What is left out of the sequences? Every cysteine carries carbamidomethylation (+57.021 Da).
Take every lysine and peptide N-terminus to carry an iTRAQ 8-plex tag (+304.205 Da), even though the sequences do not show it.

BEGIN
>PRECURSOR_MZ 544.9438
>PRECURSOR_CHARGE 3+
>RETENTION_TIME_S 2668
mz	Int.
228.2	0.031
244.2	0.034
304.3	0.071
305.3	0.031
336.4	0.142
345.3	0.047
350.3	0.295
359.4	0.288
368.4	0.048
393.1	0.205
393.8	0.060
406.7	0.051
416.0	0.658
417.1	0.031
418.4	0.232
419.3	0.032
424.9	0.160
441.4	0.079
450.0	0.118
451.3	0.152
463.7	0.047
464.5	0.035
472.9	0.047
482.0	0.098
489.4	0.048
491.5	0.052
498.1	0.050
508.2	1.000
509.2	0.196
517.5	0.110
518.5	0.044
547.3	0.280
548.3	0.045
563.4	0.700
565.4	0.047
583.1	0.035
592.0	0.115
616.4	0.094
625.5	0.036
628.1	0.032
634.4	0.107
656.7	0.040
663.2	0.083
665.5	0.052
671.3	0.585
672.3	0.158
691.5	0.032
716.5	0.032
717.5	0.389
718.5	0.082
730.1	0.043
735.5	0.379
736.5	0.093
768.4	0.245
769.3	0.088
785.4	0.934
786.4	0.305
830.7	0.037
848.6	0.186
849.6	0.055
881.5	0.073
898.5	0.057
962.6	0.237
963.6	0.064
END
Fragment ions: y2 at 304.3, y5++ at 336.4, y6++ at 393.1, b5-H2O++ at 416.0, b1 at 418.4, b1 M+1 at 419.3, b5++ at 424.9, y7++ at 450.0, y3 at 451.3, b6++ at 482.0, y4 at 508.2, y4 M+1 at 509.2, b2 at 547.3, b2 M+1 at 548.3, b7++ at 563.4, b8++ at 592.0, b3-H2O at 616.4, b3 at 634.4, b9++ at 665.5, y5 at 671.3, y5 M+1 at 672.3, b4-H2O at 717.5, b4-H2O M+1 at 718.5, b10++ at 730.1, b4 at 735.5, b4 M+1 at 736.5, y6-NH3 at 768.4, y6-NH3 M+1 at 769.3, y6 at 785.4, y6 M+1 at 786.4, b5 at 848.6, b5 M+1 at 849.6, y7-NH3 at 881.5, y7 at 898.5, b6 at 962.6, b6 M+1 at 963.6
Best hit: LESTLNYGM[Oxidation]ER, almost certain
Theoretical neutral mass: 1631.8132 Da; Precursor mass error: -2.2 ppm; Intensity explained: 82%; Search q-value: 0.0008; Order not shown by the fragments: none

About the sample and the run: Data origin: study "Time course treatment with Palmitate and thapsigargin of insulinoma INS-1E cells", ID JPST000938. Species: Rattus rattus. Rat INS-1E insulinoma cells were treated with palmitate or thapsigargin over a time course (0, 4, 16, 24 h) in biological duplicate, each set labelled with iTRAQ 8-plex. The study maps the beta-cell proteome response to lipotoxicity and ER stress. Sample details: material: INS-1E insulinoma cells; strain: INS-1E. The enzyme used for digestion was trypsin. The mass spectrometer used was LTQ Orbitrap Velos, with CID as the fragmentation method. Fragment m/z values are accurate only to about 0.5.